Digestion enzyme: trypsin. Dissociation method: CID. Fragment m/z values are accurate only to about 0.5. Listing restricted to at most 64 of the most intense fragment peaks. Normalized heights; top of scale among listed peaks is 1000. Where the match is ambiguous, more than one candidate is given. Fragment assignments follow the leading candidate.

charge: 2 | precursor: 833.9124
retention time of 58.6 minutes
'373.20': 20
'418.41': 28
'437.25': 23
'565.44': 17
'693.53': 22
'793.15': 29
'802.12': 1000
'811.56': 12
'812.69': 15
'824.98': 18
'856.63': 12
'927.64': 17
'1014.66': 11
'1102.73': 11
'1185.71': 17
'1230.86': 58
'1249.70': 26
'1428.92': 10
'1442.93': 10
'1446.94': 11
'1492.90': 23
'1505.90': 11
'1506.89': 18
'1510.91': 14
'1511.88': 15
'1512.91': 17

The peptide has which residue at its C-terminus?
Arginine [R].

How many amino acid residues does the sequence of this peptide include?
Its length is 11 residues.

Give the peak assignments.
mz,ion
437.25,y3 +M[Oxidation]DR
1249.70,y10
418.41,b1 +[TMTpro]-L
693.53,b3 +FQ
856.63,b4 +Y
927.64,b5 +A
1014.66,b6 +S
1230.86,b8 +TD
1492.90,b10 +M[Oxidation]D

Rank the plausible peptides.
[TMTpro]-LFQYASTDM[Oxidation]DR - confident, 99%

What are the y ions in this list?
y3 and y10.

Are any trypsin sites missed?
The peptide contains none.

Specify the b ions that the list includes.
b1, b3, b4, b5, b6, b8 and b10.

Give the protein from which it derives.
Myocyte-specific enhancer factor 2B (MEF2B, Q02080), residues 54 to 64.